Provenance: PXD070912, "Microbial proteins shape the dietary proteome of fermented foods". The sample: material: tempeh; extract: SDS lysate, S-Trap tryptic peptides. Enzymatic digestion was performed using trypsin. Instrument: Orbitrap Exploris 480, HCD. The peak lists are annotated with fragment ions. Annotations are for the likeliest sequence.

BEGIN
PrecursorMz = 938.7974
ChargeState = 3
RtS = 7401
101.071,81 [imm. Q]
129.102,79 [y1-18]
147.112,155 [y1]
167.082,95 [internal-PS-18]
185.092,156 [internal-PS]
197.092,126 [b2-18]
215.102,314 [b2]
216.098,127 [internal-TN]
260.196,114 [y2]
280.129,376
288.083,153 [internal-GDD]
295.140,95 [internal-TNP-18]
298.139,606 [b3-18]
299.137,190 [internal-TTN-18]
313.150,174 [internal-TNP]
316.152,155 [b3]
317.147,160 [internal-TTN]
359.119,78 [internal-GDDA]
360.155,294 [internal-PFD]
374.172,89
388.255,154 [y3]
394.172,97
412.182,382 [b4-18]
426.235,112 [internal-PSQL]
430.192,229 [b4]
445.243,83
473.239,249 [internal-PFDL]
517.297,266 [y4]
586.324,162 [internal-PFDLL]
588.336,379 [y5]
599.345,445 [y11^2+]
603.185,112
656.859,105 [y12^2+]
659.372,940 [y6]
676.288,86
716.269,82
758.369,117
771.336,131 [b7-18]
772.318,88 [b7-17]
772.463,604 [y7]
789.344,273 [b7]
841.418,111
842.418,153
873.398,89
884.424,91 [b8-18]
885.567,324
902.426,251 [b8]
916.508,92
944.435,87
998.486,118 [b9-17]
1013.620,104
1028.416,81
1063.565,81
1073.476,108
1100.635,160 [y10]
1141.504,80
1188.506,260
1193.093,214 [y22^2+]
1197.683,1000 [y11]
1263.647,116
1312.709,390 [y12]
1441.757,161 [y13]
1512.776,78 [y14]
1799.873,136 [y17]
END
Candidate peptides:
#1 [+42.0106]-ATTNPFDLLGDDAEDPSQLIAAEQLK (0.99)
Explained intensity: 79%; Bond coverage: 18 of 25; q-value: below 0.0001; Residues whose order the peaks leave open: A1-T2, P5-D7, G10-D12, S17-L19